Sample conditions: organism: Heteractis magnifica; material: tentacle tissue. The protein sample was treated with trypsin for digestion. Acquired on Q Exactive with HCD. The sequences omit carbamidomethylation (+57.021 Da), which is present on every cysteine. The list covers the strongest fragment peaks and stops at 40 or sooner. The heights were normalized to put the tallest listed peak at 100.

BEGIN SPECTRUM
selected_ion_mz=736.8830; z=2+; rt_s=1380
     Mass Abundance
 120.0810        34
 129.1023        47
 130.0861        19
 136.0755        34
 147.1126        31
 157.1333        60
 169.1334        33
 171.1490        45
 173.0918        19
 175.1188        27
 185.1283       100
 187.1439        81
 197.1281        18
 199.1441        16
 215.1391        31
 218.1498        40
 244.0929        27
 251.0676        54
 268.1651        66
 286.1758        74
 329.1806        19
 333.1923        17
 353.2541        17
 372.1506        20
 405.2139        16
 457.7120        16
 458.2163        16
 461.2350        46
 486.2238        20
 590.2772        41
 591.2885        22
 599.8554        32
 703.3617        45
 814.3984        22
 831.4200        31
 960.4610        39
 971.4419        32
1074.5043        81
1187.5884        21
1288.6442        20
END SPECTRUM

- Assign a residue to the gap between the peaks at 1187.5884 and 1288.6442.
  Here the gap is 101.0558, a match for threonine (T) with its residue mass of 101.0477.

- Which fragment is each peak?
    147.1126 y1 +K
  218.1498 y2 +A
  461.2350 y4 +NE
  590.2772 y5 +E
  703.3617 y6 +L
  831.4200 y7 +Q
  960.4610 y8 +E
  1074.5043 y9 +N
  1187.5884 y10 +L
  1288.6442 y11 +T
  185.1283 b2 +LA
  286.1758 b3 +T
  129.1023 y1-18
  130.0861 y1-17
  329.1806 y3-18
  814.3984 y7-17
  268.1651 b3-18
  157.1333 a2
  173.0918 internal AT
  187.1439 internal TL-28
  197.1281 internal TL-18
  215.1391 internal TL
  244.0929 internal NE
  372.1506 internal NEQ

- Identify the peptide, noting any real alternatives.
  LATLNEQLENEAK
Match probability: 0.99

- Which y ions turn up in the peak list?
  y1, y2, y4, y5, y6, y7, y8, y9, y10 and y11.